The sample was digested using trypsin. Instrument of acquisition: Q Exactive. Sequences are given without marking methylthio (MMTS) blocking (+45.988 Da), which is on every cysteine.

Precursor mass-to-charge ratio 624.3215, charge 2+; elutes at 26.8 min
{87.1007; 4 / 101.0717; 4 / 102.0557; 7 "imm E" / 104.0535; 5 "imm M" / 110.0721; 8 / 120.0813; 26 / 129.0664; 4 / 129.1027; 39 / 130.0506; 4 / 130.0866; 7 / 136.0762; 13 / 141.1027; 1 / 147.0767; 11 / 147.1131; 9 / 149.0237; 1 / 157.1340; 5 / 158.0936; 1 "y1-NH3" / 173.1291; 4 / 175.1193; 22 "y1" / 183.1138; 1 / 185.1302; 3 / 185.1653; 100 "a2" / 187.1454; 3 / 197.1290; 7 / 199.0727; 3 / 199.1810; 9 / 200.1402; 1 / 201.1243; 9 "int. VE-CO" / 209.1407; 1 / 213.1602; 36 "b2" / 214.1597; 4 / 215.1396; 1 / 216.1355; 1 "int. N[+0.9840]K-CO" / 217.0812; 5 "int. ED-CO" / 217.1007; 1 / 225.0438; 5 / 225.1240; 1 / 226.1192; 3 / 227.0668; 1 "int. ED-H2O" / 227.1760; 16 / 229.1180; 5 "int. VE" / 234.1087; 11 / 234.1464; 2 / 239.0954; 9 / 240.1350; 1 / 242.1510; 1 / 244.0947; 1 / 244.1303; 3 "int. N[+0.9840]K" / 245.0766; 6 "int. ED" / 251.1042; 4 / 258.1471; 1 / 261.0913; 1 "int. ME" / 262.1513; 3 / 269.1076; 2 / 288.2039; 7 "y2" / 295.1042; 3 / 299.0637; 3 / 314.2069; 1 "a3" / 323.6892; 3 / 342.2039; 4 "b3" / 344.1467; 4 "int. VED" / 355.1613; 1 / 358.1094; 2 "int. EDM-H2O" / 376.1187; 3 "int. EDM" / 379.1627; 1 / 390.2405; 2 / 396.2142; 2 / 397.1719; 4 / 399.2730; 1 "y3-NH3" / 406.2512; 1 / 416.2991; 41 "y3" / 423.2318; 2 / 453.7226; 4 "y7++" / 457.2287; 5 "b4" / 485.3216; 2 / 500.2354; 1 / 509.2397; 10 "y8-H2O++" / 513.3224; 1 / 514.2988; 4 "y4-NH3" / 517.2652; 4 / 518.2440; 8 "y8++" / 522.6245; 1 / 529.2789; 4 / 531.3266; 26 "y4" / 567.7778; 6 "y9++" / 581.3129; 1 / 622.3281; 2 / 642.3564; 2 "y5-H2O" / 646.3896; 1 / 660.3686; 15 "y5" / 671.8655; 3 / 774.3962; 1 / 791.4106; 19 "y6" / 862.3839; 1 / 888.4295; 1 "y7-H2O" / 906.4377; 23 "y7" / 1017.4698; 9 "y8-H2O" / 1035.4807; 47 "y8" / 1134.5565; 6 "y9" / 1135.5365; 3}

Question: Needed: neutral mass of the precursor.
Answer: 1246.628 Da, the result of (m/z minus 1.00728) times 2.

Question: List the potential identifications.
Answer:
1. LVEDMEN[+0.9840]KIR [99%]